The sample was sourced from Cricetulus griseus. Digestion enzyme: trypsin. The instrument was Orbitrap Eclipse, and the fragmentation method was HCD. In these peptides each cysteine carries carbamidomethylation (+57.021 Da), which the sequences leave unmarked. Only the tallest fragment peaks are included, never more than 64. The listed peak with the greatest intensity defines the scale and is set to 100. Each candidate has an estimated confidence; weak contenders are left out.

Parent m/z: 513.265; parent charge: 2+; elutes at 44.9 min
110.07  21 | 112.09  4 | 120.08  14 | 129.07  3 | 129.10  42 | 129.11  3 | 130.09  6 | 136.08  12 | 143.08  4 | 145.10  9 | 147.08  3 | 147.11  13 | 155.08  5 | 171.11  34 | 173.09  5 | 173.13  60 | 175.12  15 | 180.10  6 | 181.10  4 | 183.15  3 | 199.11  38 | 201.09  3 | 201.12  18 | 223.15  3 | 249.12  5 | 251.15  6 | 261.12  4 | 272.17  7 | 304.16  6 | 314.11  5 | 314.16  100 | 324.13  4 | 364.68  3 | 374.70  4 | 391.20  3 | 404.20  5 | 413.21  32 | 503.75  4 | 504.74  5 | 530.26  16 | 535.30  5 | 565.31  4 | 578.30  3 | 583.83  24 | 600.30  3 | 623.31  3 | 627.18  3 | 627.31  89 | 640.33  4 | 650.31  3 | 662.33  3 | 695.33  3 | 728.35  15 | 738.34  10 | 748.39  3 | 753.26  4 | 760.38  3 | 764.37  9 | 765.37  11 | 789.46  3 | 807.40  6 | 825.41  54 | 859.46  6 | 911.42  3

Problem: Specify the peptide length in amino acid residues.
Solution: 9 residues in total.

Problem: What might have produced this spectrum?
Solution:
1) SLPTPPEER, 99%

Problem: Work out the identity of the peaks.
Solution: 112.09 immonium R-NH3, 129.11 immonium R, 171.11 PT-CO internal, 173.13 a2, 175.12 y1, 181.10 PT-H2O internal, 199.11 PT internal, 201.12 b2, 304.16 y2, 314.16 y5^2, 364.68 y6^2, 404.20 y7-H2O^2, 413.21 y7^2, 530.26 y4, 627.31 y5, 728.35 y6, 807.40 y7-H2O, 825.41 y7

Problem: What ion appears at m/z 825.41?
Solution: The ion y7 gives the peak at m/z 825.41; it corresponds to the last 7 residues (PTPPEER), charge 1+.

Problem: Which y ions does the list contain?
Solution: y1, y2, y4, y5, y6 and y7.

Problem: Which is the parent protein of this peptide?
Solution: Protein PRRC2C isoform X2 (Prrc2c, A0A9J7JSD1), residues 890 to 898; the same sequence is also encoded elsewhere (other genes: 1).

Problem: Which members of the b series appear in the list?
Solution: b2.